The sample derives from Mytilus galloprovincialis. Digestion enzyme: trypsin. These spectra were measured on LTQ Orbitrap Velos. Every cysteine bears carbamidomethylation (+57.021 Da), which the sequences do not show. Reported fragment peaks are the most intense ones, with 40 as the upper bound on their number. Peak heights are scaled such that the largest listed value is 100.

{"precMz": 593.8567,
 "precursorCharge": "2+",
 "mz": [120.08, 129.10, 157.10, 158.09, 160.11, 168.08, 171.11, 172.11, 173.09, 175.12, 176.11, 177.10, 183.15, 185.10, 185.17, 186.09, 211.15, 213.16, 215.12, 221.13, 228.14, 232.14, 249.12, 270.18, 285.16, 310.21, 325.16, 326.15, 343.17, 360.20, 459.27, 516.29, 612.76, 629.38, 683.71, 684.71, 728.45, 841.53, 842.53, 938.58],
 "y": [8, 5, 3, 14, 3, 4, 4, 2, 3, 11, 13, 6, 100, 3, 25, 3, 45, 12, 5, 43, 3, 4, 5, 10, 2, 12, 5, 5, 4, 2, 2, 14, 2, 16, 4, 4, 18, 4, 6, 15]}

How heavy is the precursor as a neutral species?
It is 1185.699 Da, since (m/z − 1.00728) × 2 gives that value.

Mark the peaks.
| m/z | ion |
|---|---|
| 175.12 | y(1)+ |
| 232.14 | y(2)+ |
| 360.20 | y(3)+ |
| 459.27 | y(4)+ |
| 516.29 | y(5)+ |
| 629.38 | y(6)+ |
| 841.53 | y(8)+ |
| 938.58 | y(9)+ |
| 249.12 | b(2)+ |
| 728.45 | b(7)+ |
| 158.09 | y(1)-NH3+ |
| 215.12 | y(2)-NH3+ |
| 343.17 | y(3)-NH3+ |
| 221.13 | a(2)+ |
| 270.18 | VIG internal |
| 285.16 | GVQ internal |
| 310.21 | PIV internal |
| 120.08 | immonium F |

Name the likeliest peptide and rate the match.
1. TFPIVIGVQGR (confident)